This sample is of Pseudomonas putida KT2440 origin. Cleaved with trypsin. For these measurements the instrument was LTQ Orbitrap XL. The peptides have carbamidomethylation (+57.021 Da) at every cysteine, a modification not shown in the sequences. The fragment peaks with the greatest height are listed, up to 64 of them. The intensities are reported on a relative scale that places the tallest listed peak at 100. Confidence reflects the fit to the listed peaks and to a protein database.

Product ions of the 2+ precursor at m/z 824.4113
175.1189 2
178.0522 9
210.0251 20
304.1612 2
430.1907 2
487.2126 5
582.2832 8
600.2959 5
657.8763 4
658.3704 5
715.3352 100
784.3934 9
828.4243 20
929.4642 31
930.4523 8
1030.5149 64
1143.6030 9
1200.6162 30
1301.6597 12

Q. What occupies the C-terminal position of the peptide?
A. R = arginine.

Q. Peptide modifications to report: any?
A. None.

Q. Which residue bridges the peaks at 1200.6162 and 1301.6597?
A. The match is threonine (T): gap 101.0435, residue mass 101.0477.

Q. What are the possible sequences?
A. STGTTGLTTLPANEER
Posterior probability: 0.99

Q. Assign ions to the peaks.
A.
* 175.1189 = y1+
* 304.1612 = y2+
* 430.1907 = b5-H2O+
* 487.2126 = b6-H2O+
* 600.2959 = b7-H2O+
* 715.3352 = y6+
* 828.4243 = y7+
* 929.4642 = y8+
* 1030.5149 = y9+
* 1143.6030 = y10+
* 1200.6162 = y11+
* 1301.6597 = y12+

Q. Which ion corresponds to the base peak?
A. m/z 715.3352 is due to y6+, that is, the last 6 residues (PANEER), charge 1+.

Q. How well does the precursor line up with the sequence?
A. theoretical_mz=824.4128; error=-1.9 ppm.

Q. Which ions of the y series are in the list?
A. y1, y2, y6, y7, y8, y9, y10, y11 and y12.